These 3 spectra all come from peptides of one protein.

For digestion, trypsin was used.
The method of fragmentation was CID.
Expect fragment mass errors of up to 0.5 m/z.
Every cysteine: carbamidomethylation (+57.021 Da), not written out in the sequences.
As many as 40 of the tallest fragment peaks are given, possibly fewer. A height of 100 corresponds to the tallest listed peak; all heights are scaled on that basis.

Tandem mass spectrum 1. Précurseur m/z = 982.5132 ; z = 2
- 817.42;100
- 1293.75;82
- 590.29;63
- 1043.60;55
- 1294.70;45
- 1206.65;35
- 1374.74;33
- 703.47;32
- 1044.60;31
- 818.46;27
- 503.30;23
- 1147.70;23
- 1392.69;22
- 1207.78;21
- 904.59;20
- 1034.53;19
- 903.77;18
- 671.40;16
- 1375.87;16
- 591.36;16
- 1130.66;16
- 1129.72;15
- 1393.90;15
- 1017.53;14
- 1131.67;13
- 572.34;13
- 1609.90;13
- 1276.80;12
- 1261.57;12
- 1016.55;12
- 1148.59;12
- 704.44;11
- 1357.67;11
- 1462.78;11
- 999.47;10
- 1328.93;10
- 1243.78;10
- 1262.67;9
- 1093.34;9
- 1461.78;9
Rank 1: LNQSEVSYLLNLSEQAR, probability 0.99
Fragment assignments: 503.30 is y4, 572.34 is b5 or y5-18, 590.29 is y5, 591.36 is y5 13C, 671.40 is b6, 703.47 is y6, 704.44 is y6 13C, 817.42 is y7, 818.46 is y7 13C, 1016.55 is b9-18, 1017.53 is b9-17, 1034.53 is b9, 1043.60 is y9, 1044.60 is y9 13C, 1130.66 is b10-17, 1131.67 is b10-17 13C, 1147.70 is b10, 1148.59 is b10 13C, 1206.65 is y10, 1207.78 is y10 13C, 1261.57 is b11, 1262.67 is b11 13C, 1293.75 is y11, 1294.70 is y11 13C, 1357.67 is b12-17, 1374.74 is b12, 1375.87 is b12 13C, 1392.69 is y12, 1461.78 is b13

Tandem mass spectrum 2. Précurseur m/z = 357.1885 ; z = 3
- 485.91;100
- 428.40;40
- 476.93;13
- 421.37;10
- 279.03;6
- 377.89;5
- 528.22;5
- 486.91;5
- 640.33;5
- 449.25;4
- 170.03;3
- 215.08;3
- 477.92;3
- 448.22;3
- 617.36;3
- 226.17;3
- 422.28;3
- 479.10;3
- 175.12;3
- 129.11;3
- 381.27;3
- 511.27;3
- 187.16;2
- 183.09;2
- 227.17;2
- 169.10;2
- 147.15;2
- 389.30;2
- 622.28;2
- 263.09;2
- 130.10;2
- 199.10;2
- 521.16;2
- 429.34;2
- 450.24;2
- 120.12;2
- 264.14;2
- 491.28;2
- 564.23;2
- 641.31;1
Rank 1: VDTHDLLEK, probability 0.99
Fragment assignments: 129.11 is y1-18, 147.15 is y1, 187.16 is a2, 215.08 is b2, 377.89 is y6^2, 428.40 is y7^2, 476.93 is y8-18^2, 485.91 is y8^2, 617.36 is y5

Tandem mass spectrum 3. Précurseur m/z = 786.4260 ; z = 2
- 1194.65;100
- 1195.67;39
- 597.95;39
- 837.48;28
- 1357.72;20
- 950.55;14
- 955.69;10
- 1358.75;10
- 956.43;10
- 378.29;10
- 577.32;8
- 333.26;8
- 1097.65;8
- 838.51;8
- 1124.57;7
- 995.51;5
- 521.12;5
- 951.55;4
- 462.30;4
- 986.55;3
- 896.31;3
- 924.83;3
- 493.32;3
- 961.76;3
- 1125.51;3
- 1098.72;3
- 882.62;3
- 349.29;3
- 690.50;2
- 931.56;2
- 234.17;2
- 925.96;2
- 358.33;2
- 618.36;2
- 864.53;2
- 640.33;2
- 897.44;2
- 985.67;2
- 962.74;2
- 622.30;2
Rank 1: TLYPFLFIDIDSK, probability 0.99
Fragment assignments: 234.17 is y2, 349.29 is y3, 378.29 is b3, 462.30 is y4, 577.32 is y5, 597.95 is y10^2, 622.30 is b5, 690.50 is y6, 837.48 is y7, 838.51 is y7 13C, 864.53 is b7-18, 882.62 is b7, 950.55 is y8, 951.55 is y8 13C, 995.51 is b8, 1097.65 is y9, 1098.72 is y9 13C, 1194.65 is y10, 1195.67 is y10 13C, 1357.72 is y11, 1358.75 is y11 13C

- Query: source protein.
  Uncharacterized protein (Bd2680, Q6MJT8, Bdellovibrio bacteriovorus).